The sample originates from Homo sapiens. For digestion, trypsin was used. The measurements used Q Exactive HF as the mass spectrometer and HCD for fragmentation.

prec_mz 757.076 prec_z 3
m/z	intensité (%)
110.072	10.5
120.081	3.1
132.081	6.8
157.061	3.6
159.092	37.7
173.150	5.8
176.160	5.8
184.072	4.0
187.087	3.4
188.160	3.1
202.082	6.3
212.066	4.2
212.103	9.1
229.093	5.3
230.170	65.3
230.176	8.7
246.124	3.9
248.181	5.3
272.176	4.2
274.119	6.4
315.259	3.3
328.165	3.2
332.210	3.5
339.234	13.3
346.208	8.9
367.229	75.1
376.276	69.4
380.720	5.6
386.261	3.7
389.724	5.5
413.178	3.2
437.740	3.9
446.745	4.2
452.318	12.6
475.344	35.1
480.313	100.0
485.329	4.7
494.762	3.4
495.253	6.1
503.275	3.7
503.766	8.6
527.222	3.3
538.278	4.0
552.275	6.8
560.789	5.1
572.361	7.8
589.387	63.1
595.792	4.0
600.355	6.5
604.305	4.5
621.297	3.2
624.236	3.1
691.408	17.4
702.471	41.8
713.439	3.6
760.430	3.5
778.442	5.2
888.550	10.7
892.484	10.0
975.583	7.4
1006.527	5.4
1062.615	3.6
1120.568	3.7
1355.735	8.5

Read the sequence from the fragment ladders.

A precursor at m/z 757.076 with charge 3+ means a neutral mass of 2268.206 Da.

y ladder, read from the C-terminal end, beginning with water plus a proton (19.018):
y1 376.276: +357.258 = K(+229.16)
y2 475.344: +99.068 = V
y3 589.387: +114.043 = N
y4 702.471: +113.084 = L/I
y5 888.550: +186.079 = W
y6 975.583: +87.033 = S
y7 1062.615: +87.032 = S
Taking the last y ion from MH+ leaves 1206.60 = a gap, not read here

b ions read from the N-terminal end; the starting point is a proton (1.007):
b1 367.229: +366.222 = H with the terminal +229.16
b2 480.313: +113.084 = L/I
b4 691.408: +211.095 = a gap, perhaps N + P
b5 778.442: +87.034 = S
b6 892.484: +114.042 = N
b7 1006.527: +114.043 = N
b8 1120.568: +114.041 = N

From b 1120.568, y 1062.615 and the neutral mass: 87.04 = S

So far the sequence reads [+229.1629]-HL[211.095 Da]SNNNSSSWLNVK[+229.1629], with masses in place of the unread parts. Leu and Ile weigh the same, so both are written L.

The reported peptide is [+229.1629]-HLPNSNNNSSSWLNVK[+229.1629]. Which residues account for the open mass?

PN accounts for the 211.095 gap (calc. 211.096).
Peptide mass: 2268.202 Da (calculated).

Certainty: 99%
Matched peaks: {"110.072": "H immonium", "159.092": "W immonium", "184.072": "internal NS-18", "202.082": "internal NS", "212.103": "internal PN", "229.093": "internal NN", "230.170": "cleaved tag", "246.124": "internal SW-28", "274.119": "internal SW", "339.234": "a1", "346.208": "b4^2", "367.229": "b1", "376.276": "y1", "380.720": "b5-18^2", "389.724": "b5^2", "413.178": "internal PNSN", "437.740": "b6-18^2", "446.745": "b6^2", "452.318": "a2", "475.344": "y2", "480.313": "b2", "494.762": "b7-18^2", "495.253": "b7-17^2", "503.766": "b7^2", "527.222": "internal PNSNN", "552.275": "b8-17^2", "560.789": "b8^2", "572.361": "y3-17", "589.387": "y3", "595.792": "b9-17^2", "604.305": "b9^2", "691.408": "b4", "702.471": "y4", "760.430": "b5-18", "778.442": "b5", "888.550": "y5", "892.484": "b6", "975.583": "y6", "1006.527": "b7", "1062.615": "y7", "1120.568": "b8"}